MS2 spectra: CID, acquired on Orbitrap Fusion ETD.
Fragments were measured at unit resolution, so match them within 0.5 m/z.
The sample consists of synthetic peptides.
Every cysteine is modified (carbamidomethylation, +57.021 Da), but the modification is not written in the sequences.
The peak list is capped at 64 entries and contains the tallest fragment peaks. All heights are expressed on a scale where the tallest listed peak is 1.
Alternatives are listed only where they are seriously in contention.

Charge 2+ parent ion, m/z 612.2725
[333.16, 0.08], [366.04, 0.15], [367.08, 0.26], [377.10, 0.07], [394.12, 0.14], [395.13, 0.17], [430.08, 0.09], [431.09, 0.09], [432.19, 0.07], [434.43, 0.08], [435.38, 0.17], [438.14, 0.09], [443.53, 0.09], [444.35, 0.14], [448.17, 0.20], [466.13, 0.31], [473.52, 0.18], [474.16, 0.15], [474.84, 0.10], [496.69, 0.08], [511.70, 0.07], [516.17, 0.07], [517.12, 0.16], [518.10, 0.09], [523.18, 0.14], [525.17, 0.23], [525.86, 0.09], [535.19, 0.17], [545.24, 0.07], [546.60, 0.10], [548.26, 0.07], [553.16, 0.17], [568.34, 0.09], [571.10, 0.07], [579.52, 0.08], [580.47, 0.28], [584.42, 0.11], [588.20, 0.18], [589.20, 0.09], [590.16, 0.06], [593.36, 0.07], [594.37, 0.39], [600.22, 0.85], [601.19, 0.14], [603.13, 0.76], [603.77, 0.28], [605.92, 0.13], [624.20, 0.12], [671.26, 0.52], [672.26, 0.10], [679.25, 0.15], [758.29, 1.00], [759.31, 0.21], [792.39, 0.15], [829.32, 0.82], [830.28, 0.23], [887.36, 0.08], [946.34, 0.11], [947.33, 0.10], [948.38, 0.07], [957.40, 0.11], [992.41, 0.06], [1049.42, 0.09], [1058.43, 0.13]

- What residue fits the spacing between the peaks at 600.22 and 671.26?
  The difference is 71.04, which corresponds to alanine (A), residue mass 71.04.

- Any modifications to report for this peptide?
  Yes, it bears oxidation on M12.

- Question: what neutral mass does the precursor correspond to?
  The expression (m/z − 1.00728) × 2 evaluates to 1222.530 Da.

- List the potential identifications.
  SSGYASAPHVTM(ox)
How sure: confident

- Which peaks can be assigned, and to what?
  y3 (366.04), y5 (600.22), y6 (671.26), y7 (758.29), y8 (829.32), y9 (992.41), y9(2+) (496.69), y10 (1049.42), b4 (395.13), b5 (466.13), b6 (553.16), b7 (624.20), b10 (957.40), b11 (1058.43), y10-H2O(2+) (516.17), b4-H2O (377.10), b5-H2O (448.17), b6-H2O (535.19), a4 (367.08), a5 (438.14), y10(2+) or a6 (525.17), prec-H2O(2+) (603.13), y5+i (601.19), y6+i (672.26), y7+i (759.31), y8+i (830.28)

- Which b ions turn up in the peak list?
  b4, b5, b6, b7, b10 and b11.